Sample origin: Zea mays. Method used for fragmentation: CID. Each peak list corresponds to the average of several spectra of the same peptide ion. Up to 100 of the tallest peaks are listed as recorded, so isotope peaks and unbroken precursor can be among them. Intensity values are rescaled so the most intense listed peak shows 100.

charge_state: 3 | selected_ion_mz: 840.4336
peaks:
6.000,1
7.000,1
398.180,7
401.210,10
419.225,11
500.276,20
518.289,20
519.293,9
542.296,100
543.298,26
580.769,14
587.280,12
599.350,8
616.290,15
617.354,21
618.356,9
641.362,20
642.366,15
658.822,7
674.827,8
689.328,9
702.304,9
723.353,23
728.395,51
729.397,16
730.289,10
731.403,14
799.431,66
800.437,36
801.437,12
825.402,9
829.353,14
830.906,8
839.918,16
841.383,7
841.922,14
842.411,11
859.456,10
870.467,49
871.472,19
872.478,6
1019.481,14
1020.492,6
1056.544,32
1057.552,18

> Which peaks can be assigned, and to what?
[(401.210, "b4-H2O"), (419.225, "b4"), (500.276, "b5-H2O"), (518.289, "b5"), (519.293, "b5 iso1"), (542.296, "y6"), (543.298, "y6 iso1"), (599.350, "b6-H2O"), (617.354, "b6"), (618.356, "b6 iso1"), (641.362, "y7"), (642.366, "y7 iso1"), (728.395, "y8"), (729.397, "y8 iso1"), (731.403, "b7"), (799.431, "y9"), (800.437, "y9 iso1"), (801.437, "y9 iso2"), (830.906, "y16(2+)"), (859.456, "b8"), (870.467, "y10"), (871.472, "y10 iso1"), (872.478, "y10 iso2"), (1019.481, "b9"), (1020.492, "b9 iso1"), (1056.544, "y11"), (1057.552, "y11 iso1")]

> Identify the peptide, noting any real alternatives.
AVFTVVNQC(+57.02)PFTVWAASVPVGGGR (prob. 99%)

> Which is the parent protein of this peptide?
Alpha-amylase/trypsin inhibitor (P13867), residues 1 to 24 (not unique: other genes encoding it, 1).

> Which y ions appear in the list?
y6, y7, y8, y9, y10, y11 and y16.